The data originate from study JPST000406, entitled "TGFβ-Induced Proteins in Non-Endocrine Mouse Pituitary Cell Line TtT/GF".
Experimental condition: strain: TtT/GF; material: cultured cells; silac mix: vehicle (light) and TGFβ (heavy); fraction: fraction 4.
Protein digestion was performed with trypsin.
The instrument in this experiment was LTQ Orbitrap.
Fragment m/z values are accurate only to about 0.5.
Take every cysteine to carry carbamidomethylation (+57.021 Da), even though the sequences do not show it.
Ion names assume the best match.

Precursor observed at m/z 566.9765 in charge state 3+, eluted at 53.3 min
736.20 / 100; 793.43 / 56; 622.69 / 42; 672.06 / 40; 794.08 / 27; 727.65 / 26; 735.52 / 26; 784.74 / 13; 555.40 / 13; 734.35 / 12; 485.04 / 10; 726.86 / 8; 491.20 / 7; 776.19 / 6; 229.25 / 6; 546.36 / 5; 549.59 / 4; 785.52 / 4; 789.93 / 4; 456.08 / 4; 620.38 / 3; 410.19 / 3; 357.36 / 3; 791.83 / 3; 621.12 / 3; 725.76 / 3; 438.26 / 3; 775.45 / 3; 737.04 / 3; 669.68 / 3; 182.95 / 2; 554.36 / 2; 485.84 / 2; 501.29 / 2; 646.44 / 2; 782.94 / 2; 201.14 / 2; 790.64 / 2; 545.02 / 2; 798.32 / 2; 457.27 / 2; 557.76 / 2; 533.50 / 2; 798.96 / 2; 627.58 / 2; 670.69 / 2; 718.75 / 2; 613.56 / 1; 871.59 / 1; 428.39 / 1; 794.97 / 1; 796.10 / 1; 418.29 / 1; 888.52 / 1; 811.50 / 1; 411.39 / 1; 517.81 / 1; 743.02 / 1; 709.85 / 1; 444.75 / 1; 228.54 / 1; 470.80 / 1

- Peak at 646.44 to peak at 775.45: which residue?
  A residue mass of 129.04, that of glutamate (E), matches the observed gap of 129.01.

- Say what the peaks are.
  646.44 = y5, 775.45 = y6 +E, 501.29 = y8^2 +LL, 622.69 = y10^2 +NQ, 672.06 = y11^2 +V, 736.20 = y12^2 +Q, 793.43 = y13^2 +D, 229.25 = b2 +ID, 357.36 = b3 +Q, 726.86 = y12-H2O^2, 485.04 = y12-H2O^3, 784.74 = y13-H2O^2, 438.26 = b4-H2O

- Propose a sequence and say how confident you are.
  IDQVNQLLELDHQK[+6.0201] - 99%

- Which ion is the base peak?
  Peak at m/z 736.20, assigned y12^2: the last 12 residues (QVNQLLELDHQK), charge 2+.

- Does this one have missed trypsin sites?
  No, none.